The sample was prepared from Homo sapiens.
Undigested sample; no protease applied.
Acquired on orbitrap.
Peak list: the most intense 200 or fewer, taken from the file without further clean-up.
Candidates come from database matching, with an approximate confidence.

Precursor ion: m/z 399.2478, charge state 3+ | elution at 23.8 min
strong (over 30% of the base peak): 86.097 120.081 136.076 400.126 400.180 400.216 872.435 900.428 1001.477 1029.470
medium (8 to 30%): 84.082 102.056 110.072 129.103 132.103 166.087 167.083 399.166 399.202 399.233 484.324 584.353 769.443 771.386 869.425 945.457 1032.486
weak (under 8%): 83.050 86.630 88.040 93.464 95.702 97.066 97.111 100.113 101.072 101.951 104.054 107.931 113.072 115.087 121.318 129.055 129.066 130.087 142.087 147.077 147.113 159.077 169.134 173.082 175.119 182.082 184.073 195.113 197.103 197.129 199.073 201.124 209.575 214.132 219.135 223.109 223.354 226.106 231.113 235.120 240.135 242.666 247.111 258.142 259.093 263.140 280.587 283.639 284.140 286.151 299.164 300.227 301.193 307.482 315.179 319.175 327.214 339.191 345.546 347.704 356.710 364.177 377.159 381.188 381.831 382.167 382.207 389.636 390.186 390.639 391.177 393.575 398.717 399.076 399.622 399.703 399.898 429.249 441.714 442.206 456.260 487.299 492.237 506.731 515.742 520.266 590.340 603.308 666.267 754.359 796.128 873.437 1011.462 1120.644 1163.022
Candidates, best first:
* GRIEKQPVLR	0.90
Mass error: +1.6 ppm
Share of listed intensity explained: 11%
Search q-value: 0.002
Source protein: Uncharacterized protein C2orf42 (C2orf42, Q9NWW7)
Protein positions: 486-495
Taxon: Homo sapiens
Order not shown by the fragments: G1-R2, P7-L9
Peak annotations:
84.082 K-17 immonium
86.097 L/I immonium
101.072 Q immonium
102.056 E immonium
175.119 y1
197.103 b2-17
214.132 b2
242.666 y4^2+
327.214 b3
347.704 b6-18^2+
356.710 b6^2+
393.575 p-17^3+
456.260 b4
484.324 y4
584.353 b5